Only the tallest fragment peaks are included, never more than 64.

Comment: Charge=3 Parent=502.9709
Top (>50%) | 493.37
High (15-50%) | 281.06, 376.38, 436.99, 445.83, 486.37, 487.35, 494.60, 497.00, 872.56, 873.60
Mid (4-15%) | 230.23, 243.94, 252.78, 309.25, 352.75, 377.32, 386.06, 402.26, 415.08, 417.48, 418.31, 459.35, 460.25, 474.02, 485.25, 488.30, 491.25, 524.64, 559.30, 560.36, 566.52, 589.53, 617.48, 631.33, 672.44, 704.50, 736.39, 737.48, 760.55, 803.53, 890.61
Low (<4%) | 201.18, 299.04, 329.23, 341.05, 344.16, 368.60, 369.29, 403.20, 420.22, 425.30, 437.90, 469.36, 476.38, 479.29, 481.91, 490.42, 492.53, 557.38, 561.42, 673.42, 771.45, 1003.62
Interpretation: [+229.1629]-SEILMSLQK[+229.1629] - 0.99
Mass error: +1.0 ppm; Backbone bonds with an ion: 6 of 8; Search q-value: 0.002; Protein match: HEAT repeat-containing protein 5B (HEATR5B, Q9P2D3); Species: Homo sapiens; Neutral mass: 1505.891 Da; Order taken from the database: S1-I3
Assignments:
y3 2+	309.25
y4 2+	352.75
y1	376.38
y1 M+1	377.32
b5 2+	402.26
b6-H2O 2+	436.99
b6 2+	445.83
y2-H2O	486.37
y2-NH3	487.35
y2-NH3 M+1	488.30
b7-H2O 2+	493.37
precursor-H2O 3+	497.00
b3	559.30
b8 2+	566.52
y3	617.48
b4	672.44
b4 M+1	673.42
y4	704.50
b5	803.53
b6-H2O	872.56
b6-H2O M+1	873.60
b6	890.61
b7	1003.62

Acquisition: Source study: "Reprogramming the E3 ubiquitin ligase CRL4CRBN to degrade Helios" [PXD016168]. The analysed material came from Homo sapiens. Conditions of this sample: run type: fraction series; strain: Jurkat; material: cells; health: T-cell acute lymphoblastic leukemia cell line; time: 4 hours; tmt channels: vehicle (DMSO) x3, ALV1 1 µM, ALV2 1 µM; fraction: 12. For digestion, trypsin was used. Spectra from Orbitrap Fusion Lumos, fragmentation method CID. MS2 resolution: low (0.5 m/z tolerance).